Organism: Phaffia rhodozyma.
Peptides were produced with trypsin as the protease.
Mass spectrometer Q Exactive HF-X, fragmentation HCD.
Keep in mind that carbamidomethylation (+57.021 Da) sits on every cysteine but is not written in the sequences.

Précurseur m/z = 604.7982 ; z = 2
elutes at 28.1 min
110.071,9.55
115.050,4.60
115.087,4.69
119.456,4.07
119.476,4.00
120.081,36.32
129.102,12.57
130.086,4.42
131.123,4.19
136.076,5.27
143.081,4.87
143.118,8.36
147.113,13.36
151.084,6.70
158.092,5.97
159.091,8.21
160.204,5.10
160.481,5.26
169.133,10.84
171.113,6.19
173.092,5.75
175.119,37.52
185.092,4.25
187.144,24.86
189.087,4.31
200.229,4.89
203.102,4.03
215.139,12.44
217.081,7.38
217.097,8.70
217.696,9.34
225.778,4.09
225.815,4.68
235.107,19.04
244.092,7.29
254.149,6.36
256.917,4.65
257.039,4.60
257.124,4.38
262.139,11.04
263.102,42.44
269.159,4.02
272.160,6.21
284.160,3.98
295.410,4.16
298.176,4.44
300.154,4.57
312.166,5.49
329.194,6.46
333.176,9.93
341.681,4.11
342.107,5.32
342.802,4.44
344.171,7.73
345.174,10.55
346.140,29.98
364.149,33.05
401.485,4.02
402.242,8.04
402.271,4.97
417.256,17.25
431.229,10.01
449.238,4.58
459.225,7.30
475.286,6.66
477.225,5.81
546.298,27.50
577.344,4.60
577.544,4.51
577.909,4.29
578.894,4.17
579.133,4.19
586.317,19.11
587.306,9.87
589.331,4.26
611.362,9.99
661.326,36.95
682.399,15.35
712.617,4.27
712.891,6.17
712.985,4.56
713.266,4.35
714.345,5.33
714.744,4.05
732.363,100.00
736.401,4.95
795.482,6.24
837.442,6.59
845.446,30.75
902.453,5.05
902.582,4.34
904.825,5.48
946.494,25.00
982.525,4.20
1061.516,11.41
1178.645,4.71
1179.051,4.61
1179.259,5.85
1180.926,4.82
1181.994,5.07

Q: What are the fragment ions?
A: 175.119 = y(1) +R, 417.256 = y(2) +K(+114.04), 546.298 = y(3) +E, 661.326 = y(4) +D, 732.363 = y(5) +A, 845.446 = y(6) +I, 946.494 = y(7) +T, 1061.516 = y(8) +D, 263.102 = b(2) +FD, 364.149 = b(3) +T, 158.092 = y(1)-NH3, 714.345 = y(5)-H2O, 346.140 = b(3)-H2O, 459.225 = b(4)-H2O, 235.107 = a(2), 187.144 = int. TI-CO, 189.087 = int. DT-CO, 215.139 = int. TI, 217.081 = int. DT, 300.154 = int. IAD, 120.081 = immonium F

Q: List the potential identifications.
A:
* FDTIADEK(+114.04)R (0.99)

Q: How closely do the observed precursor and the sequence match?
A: The calculated m/z is 604.7989, so the error is -1.2 ppm.

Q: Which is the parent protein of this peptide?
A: Calcium-transporting atpase 3 (A0A0F7SG58), residues 1083 to 1091.